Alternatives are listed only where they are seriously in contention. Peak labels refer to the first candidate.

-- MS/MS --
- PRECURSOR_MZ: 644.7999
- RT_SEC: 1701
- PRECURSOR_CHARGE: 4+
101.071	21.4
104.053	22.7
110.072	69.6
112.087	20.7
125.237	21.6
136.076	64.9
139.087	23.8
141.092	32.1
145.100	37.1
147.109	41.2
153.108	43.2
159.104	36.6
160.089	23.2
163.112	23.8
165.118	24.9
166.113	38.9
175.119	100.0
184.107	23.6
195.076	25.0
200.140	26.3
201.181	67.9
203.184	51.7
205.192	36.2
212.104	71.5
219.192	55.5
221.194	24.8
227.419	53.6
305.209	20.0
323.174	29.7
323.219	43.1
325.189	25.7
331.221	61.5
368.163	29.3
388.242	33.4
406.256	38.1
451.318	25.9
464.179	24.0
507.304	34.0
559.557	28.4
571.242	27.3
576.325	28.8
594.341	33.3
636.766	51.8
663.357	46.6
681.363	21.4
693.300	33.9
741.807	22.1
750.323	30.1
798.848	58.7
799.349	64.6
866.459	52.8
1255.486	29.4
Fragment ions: 175.119: y1+ +R | 331.221: y2+ +R | 166.113: y2++ | 368.163: y5++ +EC(+57.02)D | 571.242: y8++ +YQD | 636.766: y9++ +M | 693.300: y10++ +L | 750.323: y11++ +N | 798.848: y12++ +P | 406.256: b1+ +(+304.21)-T | 507.304: b2+ +T | 594.341: b3+ +S | 681.363: b4+ +S | 866.459: b6+ +AN | 1255.486: y9-NH3+ | 741.807: y11-NH3++ | 576.325: b3-H2O+ | 663.357: b4-H2O+ | 184.107: NP-CO internal | 212.104: NP internal | 325.189: PNL internal | 101.071: imm. Q | 104.053: imm. M | 112.087: imm. R-NH3 | 136.076: imm. Y | 799.349: y12++ 13C
Putative peptide: (+304.21)-TTSSANNPNLMYQDEC(+57.02)DRR
Confidence: very high
Mods: an iTRAQ 8-plex tag on the N-terminus and carbamidomethylation on C16; Monoisotopic mass: 2575.1698 Da; Precursor error: +0.3 ppm; Share of listed intensity explained: 53%; Bonds covered: 13 of 18; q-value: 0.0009; Protein match: RNA helicase (DDX17, A0A452FIP5)

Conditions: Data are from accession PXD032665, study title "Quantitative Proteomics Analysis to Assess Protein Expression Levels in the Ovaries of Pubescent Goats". The specimen is from Capra hircus. Conditions of this sample: strain: Anhui white goat; material: ovary; itraq mix: prepubertal and pubertal ovaries. Peptides were produced with trypsin as the protease. Instrument | Q Exactive HF.